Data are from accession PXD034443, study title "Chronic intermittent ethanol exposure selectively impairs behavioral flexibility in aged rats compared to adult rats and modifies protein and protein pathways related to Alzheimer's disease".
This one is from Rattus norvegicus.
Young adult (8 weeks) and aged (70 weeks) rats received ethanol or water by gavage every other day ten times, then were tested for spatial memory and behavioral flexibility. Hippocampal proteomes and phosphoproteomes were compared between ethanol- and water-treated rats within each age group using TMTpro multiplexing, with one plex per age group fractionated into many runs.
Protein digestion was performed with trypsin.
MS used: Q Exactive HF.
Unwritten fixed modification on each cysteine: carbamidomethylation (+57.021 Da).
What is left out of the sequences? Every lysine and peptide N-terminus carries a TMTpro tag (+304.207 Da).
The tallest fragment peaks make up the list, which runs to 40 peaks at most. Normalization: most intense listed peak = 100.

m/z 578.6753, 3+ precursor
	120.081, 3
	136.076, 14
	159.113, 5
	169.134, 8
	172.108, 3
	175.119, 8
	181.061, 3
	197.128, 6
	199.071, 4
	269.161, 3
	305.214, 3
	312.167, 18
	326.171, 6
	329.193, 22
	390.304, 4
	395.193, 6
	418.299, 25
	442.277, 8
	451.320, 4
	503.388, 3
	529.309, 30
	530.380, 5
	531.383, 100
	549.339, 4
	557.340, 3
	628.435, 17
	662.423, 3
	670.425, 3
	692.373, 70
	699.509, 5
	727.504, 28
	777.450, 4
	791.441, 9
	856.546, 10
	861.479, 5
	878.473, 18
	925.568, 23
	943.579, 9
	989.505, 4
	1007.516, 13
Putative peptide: LLPVESVYSIPGR - 99%
Modified residues: only the fixed ones
Molecular formula: C74[13C]7H133N17[15N]2O22
Theoretical neutral mass: 1733.0048 Da
Explained intensity: 89%
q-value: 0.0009
Termini: one end was not made by the enzyme
Labelled peaks:
	120.081, 3 n/a
	136.076, 14 imm Y
	159.113, 5 n/a
	169.134, 8 internal-PV-CO
	172.108, 3 n/a
	175.119, 8 y1
	181.061, 3 n/a
	197.128, 6 internal-PV
	199.071, 4 n/a
	269.161, 3 n/a
	305.214, 3 cleaved tag
	312.167, 18 y3-NH3
	326.171, 6 internal-PVE
	329.193, 22 y3
	390.304, 4 a1
	395.193, 6 n/a
	418.299, 25 b1
	442.277, 8 y4
	451.320, 4 n/a
	503.388, 3 a2
	529.309, 30 y5
	530.380, 5 n/a
	531.383, 100 b2
	549.339, 4 n/a
	557.340, 3 n/a
	628.435, 17 b3
	662.423, 3 n/a
	670.425, 3 n/a
	692.373, 70 y6
	699.509, 5 a4
	727.504, 28 b4
	777.450, 4 n/a
	791.441, 9 y7
	856.546, 10 b5
	861.479, 5 n/a
	878.473, 18 y8
	925.568, 23 b6-H2O
	943.579, 9 b6
	989.505, 4 y9-H2O
	1007.516, 13 y9